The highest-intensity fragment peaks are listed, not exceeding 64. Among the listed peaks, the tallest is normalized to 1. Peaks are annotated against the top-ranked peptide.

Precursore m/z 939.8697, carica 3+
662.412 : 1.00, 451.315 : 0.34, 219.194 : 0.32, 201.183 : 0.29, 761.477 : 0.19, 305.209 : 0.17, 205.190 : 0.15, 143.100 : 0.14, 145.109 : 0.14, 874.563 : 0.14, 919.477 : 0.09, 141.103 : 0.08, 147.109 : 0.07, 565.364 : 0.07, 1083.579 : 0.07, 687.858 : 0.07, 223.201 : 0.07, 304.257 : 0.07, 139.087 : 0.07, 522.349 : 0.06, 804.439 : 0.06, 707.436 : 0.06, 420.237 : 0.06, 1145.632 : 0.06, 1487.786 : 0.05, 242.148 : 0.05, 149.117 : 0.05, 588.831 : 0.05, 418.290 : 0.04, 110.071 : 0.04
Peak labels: y1 +K[iTRAQ8plex] (451.315), y2 +N (565.364), y3 +P (662.412), y4 +V (761.477), y5 +L (874.563), b1 +[iTRAQ8plex]-D (420.237), b4 +RLD (804.439), b5 +D (919.477), b7 +IL (1145.632), b9++ +ND (687.858), b10 +L (1487.786), LQ internal (242.148), tag ion (305.209)
Suggested sequence: [iTRAQ8plex]-DRLDDILNDLQSQILVPNK[iTRAQ8plex]
How sure: very strong
Also possible: -
Chemical formula: C109[13C]14H209N33[15N]2O39
Mass error: +0.5 ppm
Intensity explained: 57%
Backbone bonds with an ion: 11 of 18
Source protein: Transketolase (A0A3Q1FBG6)
Organism: Acanthochromis polyacanthus
Precursor neutral mass: 2816.587 Da

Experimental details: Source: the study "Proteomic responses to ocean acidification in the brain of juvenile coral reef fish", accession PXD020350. Sampled organism(s): Acanthochromis polyacanthus. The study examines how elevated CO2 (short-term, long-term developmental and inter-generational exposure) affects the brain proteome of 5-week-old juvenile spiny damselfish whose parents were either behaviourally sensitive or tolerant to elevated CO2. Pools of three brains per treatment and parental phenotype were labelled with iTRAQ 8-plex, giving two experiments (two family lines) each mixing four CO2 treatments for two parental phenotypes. The sample: material: whole brain; time: juvenile, 5 weeks old; extract: protein, tryptic peptides, SCX fractionated; mixed channels: control and elevated CO2 (short-term, long-term, inter-generational) for sensitive and tolerant parental phenotypes. Proteins were digested with trypsin. The measurements were made on Q Exactive HF.